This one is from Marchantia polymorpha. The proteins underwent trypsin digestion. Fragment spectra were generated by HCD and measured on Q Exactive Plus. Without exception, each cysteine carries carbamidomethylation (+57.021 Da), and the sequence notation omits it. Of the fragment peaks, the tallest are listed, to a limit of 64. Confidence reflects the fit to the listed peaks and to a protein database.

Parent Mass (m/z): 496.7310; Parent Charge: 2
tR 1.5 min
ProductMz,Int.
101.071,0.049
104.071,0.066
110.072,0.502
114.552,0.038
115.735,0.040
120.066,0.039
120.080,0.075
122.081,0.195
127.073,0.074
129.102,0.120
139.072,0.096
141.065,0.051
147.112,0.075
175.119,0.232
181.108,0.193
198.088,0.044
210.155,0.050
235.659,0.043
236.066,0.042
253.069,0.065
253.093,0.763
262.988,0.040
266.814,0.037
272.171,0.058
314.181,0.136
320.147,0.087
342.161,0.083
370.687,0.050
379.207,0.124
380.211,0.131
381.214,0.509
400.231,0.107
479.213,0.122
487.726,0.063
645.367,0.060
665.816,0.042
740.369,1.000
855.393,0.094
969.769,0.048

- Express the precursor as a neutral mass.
  In daltons, 991.447, from (m/z − 1.00728) × 2.

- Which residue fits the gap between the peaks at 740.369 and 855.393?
  Gap: 115.024 | Match: aspartate (D) | Residue mass: 115.027

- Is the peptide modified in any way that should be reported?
  Nope.

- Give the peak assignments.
  175.119 y1, 272.171 y2, 400.231 y3, 740.369 y6, 370.687 y6^2, 855.393 y7, 253.093 b2, 487.726 parent-18^2, 101.071 Imm-Q, 110.072 Imm-H

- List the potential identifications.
  HDPQDQPR [99%]

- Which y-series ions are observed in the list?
  y1, y2, y3, y6 and y7.